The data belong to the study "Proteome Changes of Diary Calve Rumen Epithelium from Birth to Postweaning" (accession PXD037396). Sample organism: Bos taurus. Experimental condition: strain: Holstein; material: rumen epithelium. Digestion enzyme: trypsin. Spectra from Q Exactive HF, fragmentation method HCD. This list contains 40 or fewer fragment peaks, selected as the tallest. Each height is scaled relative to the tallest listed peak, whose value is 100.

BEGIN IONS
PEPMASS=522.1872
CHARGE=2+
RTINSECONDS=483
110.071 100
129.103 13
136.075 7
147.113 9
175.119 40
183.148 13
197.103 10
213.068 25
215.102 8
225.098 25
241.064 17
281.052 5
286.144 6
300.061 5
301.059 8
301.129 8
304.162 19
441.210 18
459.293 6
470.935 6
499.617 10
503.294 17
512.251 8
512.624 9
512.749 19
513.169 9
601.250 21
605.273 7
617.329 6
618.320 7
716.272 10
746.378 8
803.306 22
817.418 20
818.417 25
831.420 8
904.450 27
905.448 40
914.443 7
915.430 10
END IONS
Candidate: C[Pyro-carbamidomethyl]PSDC[Carbamidomethyl]HER
Confidence: 0.75
Close rivals: something unlisted 0.25
Observed mass: 1042.360 Da
Ion assignments:
| m/z | ion |
|---|---|
| 110.071 | immonium H |
| 175.119 | y1 |
| 213.068 | a2 |
| 241.064 | b2 |
| 301.129 | y4^2 |
| 304.162 | y2 |
| 601.250 | y4 |
| 716.272 | y5 |
| 803.306 | y6 |